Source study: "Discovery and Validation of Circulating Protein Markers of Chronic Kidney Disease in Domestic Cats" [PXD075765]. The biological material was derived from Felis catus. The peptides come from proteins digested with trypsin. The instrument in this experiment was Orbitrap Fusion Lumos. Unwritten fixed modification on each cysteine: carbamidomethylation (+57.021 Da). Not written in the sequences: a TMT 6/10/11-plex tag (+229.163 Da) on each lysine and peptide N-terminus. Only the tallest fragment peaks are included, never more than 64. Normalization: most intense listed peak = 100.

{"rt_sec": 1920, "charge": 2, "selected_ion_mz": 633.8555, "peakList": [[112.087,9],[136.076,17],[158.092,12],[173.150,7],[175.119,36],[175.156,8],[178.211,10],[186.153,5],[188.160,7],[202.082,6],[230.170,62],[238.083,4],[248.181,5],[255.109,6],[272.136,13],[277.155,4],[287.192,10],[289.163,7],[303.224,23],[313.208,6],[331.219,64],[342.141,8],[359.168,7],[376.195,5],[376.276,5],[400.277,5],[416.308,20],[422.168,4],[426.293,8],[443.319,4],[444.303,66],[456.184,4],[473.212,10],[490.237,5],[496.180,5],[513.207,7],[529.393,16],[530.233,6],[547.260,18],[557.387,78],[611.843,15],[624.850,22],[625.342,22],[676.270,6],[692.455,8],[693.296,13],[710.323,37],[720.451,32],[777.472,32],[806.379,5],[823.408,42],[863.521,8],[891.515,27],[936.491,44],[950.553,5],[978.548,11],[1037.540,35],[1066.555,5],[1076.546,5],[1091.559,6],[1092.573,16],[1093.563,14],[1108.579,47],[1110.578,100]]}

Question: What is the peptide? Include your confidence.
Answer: TIIYGNSNR
Reliability: 99%

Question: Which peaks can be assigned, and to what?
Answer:
  112.087 immonium R-NH3
  136.076 immonium Y
  158.092 y1-NH3
  175.119 y1
  202.082 internal-NS
  230.170 whole tag
  272.136 y2-NH3
  277.155 internal-IY
  289.163 y2
  303.224 a1
  331.219 b1
  359.168 y3-NH3
  376.195 y3
  416.308 a2
  422.168 internal-YGNS
  426.293 b2-H2O
  444.303 b2
  473.212 y4-NH3
  490.237 y4
  529.393 a3
  530.233 y5-NH3
  547.260 y5
  557.387 b3
  624.850 precursor-H2O++
  625.342 precursor-NH3++
  692.455 a4
  693.296 y6-NH3
  710.323 y6
  720.451 b4
  777.472 b5
  806.379 y7-NH3
  823.408 y7
  863.521 a6
  891.515 b6
  936.491 y8
  950.553 a7
  978.548 b7

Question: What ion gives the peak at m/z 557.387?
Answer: The peak at m/z 557.387 comes from b3, that is, the first 3 residues (TII), charge 1+.

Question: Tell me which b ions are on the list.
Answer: b1, b2, b3, b4, b5, b6 and b7.

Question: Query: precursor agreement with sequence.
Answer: The theoretical m/z is 633.8538, which gives an error of +2.6 ppm.